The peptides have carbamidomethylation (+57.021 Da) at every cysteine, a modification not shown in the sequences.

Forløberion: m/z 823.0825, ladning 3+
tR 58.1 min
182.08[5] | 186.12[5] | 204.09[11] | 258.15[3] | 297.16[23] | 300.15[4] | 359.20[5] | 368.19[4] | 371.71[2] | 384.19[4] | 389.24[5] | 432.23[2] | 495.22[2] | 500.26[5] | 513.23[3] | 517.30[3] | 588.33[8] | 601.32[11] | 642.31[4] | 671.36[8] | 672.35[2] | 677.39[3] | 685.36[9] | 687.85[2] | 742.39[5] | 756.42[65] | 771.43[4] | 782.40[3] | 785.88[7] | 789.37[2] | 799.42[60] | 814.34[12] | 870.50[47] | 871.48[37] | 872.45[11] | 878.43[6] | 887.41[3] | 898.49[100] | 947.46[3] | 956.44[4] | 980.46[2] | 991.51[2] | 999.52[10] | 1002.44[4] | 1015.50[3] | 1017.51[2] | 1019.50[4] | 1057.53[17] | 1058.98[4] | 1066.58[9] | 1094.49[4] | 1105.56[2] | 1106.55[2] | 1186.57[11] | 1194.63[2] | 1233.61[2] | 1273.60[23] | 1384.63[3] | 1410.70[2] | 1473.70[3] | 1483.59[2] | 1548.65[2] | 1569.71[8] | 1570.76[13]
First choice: RQFPAAAGVPAQSEWDPAAQLEK
Confidence: confident, 99%
Elemental formula: C110H167N31O34 | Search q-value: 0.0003 | Source protein: glycogenin glucosyltransferase (SMACR_06637, A0A8S8ZK61) | Protein positions: 512-534 | Protein's organism: Sordaria macrospora | Neutral mass: 2466.226 Da | Stretches of unproven order: R1-F3, P4-A6, P10-A11, W15-D16, P17-A18, L21-K23
Matched peaks: y2-H2O 258.15, internal-PAQ 297.16, internal-PAAQ 368.19, b7++ 371.71, internal-PAQS 384.19, y3 389.24, b3 432.23, internal-PAQSE 513.23, y4 517.30, y5 588.33, b6 671.36, b7 742.39, y7 756.42, b8-NH3 782.40, b8 799.42, a9 870.50, b9 898.49, y9 1057.53, b11 1066.58, y10 1186.57, b12 1194.63, y11 1273.60, y12-NH3 1384.63, b14 1410.70

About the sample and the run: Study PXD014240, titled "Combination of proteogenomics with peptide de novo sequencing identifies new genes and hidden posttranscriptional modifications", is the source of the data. The sample was sourced from Sordaria macrospora. Conditions of this sample: strain: R19027 (wild type); genotype: wild type; genome: PRJNA391581; material: mycelium; time: 7 days; medium: BMM liquid medium; method: trypsin digestion, pH 8. Digested with trypsin.